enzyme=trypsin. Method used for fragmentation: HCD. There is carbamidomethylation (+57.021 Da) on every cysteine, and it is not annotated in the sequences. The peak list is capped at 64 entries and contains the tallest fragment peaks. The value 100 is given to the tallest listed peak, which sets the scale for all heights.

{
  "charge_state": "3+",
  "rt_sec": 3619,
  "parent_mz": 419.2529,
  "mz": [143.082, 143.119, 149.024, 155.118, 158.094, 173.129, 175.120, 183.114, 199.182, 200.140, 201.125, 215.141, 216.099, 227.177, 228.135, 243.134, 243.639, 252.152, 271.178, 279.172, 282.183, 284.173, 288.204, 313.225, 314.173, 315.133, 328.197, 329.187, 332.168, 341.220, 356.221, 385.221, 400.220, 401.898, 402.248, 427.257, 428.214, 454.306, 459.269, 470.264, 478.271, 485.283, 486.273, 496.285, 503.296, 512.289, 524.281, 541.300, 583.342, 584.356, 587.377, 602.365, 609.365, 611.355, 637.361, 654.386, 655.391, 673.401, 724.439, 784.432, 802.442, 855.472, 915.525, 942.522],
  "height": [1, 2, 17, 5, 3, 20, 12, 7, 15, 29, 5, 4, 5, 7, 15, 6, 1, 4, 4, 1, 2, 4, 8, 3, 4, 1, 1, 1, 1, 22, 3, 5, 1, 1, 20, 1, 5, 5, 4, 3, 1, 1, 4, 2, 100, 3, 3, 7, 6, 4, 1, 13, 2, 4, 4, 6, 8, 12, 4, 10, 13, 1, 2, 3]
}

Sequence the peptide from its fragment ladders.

Precursor at m/z 419.2529 and 3+, hence neutral mass 1254.737 Da.

y fragments, read from the C-terminus, starting with one water and one proton (19.018):
y1 175.120: +156.102 = R
y2 288.204: +113.084 = L/I
y3 402.248: +114.044 = N
y4 503.296: +101.048 = T
y5 602.365: +99.069 = V
y6 673.401: +71.036 = A
y7 802.442: +129.041 = E
y8 915.525: +113.083 = L/I
The gap from the last y ion to the whole peptide (MH+) is 340.22, which corresponds to residues left unassigned

b ladder from the N-terminus, baseline proton = 1.007:
b2 228.135: +227.128 = possibly A + R, or L/I + N, or Q + V
b3 341.220: +113.085 = L/I
b4 454.306: +113.086 = L/I
b5 583.342: +129.036 = E
b6 654.386: +71.044 = A

The steps fix [227.128 Da]LLEAVTNLR, where a mass stands for residues that they leave open. L = Leu or Ile.

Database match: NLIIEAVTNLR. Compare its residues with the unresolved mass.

227.128 Da is NL, whose residues add up to 227.127.
Calculated mass 1254.730 Da; observed 1254.737 Da.

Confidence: 99%
Peaks accounted for:
y4: 503.296
a2: 200.140
b3: 341.220
y3: 402.248
internal-VT-CO: 173.129
b2: 228.135
internal-LI-CO: 199.182
y5: 602.365
y7: 802.442
y6: 673.401
y1: 175.120
y7-H2O: 784.432
y2: 288.204
y6-H2O: 655.391
internal-VT-H2O: 183.114
internal-LI: 227.177
b6: 654.386
internal-IE: 243.134
b5: 583.342
internal-VT: 201.125
y3-NH3: 385.221
b4: 454.306
internal-TN: 216.099
internal-IEA: 314.173
internal-IE-CO: 215.141
y4(2+): 252.152
b6-NH3: 637.361
y2-NH3: 271.178
y5-H2O: 584.356
y4-NH3: 486.273
y1-NH3: 158.094
a3: 313.225
internal-IIE: 356.221
y8: 915.525
internal-IIEA: 427.257
y4-H2O: 485.283
y6-H2O(2+): 328.197
y4-NH3(2+): 243.639